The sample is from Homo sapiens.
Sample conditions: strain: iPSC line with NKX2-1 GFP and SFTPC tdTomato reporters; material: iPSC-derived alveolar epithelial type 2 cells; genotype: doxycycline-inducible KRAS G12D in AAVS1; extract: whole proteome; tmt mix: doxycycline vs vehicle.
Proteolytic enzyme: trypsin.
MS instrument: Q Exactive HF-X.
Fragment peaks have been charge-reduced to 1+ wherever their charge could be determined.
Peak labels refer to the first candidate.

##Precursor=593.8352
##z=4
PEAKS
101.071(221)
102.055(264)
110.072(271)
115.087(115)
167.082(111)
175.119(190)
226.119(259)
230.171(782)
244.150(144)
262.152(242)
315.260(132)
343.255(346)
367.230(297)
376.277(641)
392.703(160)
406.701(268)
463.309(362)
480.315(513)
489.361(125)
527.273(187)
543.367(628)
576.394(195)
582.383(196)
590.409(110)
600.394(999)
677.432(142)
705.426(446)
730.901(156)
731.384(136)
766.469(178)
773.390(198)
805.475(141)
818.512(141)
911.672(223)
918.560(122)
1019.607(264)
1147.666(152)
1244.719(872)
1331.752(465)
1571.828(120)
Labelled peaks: y1 +R 175.119 | y2 +S 262.152 | y5 +GK[+229.1629]E 805.475 | y6 +L 918.560 | y7 +T 1019.607 | y8 +Q 1147.666 | y9 +P 1244.719 | y10 +S 1331.752 | y11^2+ +E 730.901 | b1 +[+229.1629]-L 343.255 | b3 +LS 543.367 | b4 +G 600.394 | y12-17 1571.828 | b4-18 582.383 | b6-18 766.469 | a1 315.260 | PQ internal 226.119 | immonium Q 101.071 | immonium E 102.055 | whole tag 230.171
Rank 1: [+229.1629]-LLSGPSQESPQTLGK[+229.1629]ESR
Chance of being right: 0.99
Modifications: a TMT 6/10/11-plex tag on the N-terminus and a TMT 6/10/11-plex tag on K15
Chemical formula: C96[13C]8H176N26[15N]2O34
Monoisotopic mass: 2371.3113 Da
Precursor error: +0.2 ppm
Intensity explained: 58%
From protein: DNA-binding protein REPIN1 (REPIN1, Q9BWE0)
Residues: 19-36
Organism: Homo sapiens
Stretches of unproven order: L2-S3, P5-Q7, G14-E16